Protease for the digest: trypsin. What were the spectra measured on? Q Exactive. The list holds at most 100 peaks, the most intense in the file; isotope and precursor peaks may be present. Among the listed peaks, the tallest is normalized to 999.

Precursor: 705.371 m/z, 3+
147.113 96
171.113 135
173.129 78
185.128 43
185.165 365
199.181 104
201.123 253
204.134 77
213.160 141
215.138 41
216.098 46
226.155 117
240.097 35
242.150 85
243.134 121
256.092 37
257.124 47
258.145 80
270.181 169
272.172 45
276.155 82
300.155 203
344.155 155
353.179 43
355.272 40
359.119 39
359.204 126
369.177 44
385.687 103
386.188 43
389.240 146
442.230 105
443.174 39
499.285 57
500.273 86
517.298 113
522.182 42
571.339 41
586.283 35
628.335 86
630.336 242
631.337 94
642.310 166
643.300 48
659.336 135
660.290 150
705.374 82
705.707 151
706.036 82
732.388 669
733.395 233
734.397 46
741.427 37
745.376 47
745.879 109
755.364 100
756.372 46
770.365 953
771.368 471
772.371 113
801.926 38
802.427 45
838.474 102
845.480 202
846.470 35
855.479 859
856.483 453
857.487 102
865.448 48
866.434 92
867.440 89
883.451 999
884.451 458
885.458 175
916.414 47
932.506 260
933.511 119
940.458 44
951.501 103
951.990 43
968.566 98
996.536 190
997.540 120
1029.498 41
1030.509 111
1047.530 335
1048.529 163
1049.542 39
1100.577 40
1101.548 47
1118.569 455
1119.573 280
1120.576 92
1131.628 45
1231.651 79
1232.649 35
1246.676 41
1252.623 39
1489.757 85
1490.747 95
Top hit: KPETDAQLIADSISQQLEK (confidence 0.99)
Modifications: none
Matched intensity: 65%
Bond coverage: 13 of 18
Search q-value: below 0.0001
Stretches of unproven order: K1-P2, E3-A6, S14-Q15
Identified fragments: 883.451 [b8], 770.365 [b7], 732.388 [y6], 771.368 [b7 M+1], 884.451 [b8 M+1], 1118.569 [y10], 1047.530 [y9], 1119.573 [y10 M+1], 932.506 [y8], 201.123 [internal-SI], 733.395 [y6 M+1], 300.155 [internal-IAD], 845.480 [y7], 996.536 [b9], 885.458 [b8 M+2], 642.310 [b6], 1048.529 [y9 M+1], 344.155 [internal-SQQ], 705.707 [parent^3 M+1], 389.240 [y3], 243.134 [internal-LE], 997.540 [b9 M+1], 933.511 [y8 M+1], 226.155 [b2], 517.298 [y4], 772.371 [b7 M+2], 1030.509 [y9-17], 442.230 [b8^2], 385.687 [b7^2], 147.113 [y1], 1120.576 [y10 M+2], 628.335 [y5-17], 500.273 [y4-17], 242.150 [internal-QL], 705.374 [parent^3], 276.155 [y2], 706.036 [parent^3 M+2], 258.145 [y2-18], 1231.651 [y11], 173.129 [internal-SI-28], 499.285 [y4-18], 865.448 [b8-18], 257.124 [internal-QQ], 1101.548 [y10-17], 734.397 [y6 M+2], 216.098 [internal-SQ], 185.128 [internal-IA], 386.188 [b7^2 M+1], 215.138 [internal-LE-28], 443.174 [internal-PETD], 1232.649 [y11 M+1]